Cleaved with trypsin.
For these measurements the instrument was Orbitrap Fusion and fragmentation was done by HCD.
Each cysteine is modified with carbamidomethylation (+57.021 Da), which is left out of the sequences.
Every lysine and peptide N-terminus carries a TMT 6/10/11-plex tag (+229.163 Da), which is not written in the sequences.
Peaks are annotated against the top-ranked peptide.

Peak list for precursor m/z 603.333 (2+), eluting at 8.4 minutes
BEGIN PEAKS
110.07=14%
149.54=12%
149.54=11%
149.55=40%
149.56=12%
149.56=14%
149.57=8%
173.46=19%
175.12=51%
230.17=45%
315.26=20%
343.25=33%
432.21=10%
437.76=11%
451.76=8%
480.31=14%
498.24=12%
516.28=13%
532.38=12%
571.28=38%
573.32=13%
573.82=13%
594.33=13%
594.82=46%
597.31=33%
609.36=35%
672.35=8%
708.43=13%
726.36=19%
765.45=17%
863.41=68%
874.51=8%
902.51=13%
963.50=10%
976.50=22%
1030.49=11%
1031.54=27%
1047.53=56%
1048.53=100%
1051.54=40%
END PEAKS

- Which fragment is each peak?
  110.07 H immonium | 175.12 y1 | 230.17 tag ion | 315.26 a1 | 343.25 b1 | 432.21 y7(2+) | 451.76 b6(2+) | 480.31 b2 | 498.24 y4 | 516.28 b7(2+) | 594.33 precursor-18(2+) | 594.82 precursor-17(2+) | 597.31 y5 | 609.36 b3 | 708.43 b4 | 726.36 y6 | 765.45 b5 | 863.41 y7 | 874.51 a6 | 902.51 b6 | 1031.54 b7

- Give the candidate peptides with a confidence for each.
  LHEVGHER
Assignment confidence: secure

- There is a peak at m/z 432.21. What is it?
  The peak at m/z 432.21 belongs to y7(2+), i.e. the last 7 residues (HEVGHER), charge 2+.

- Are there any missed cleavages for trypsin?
  Zero missed sites.

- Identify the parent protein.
  Liprin-alpha-1 (PPFIA1, Q13136), residues 68 to 75.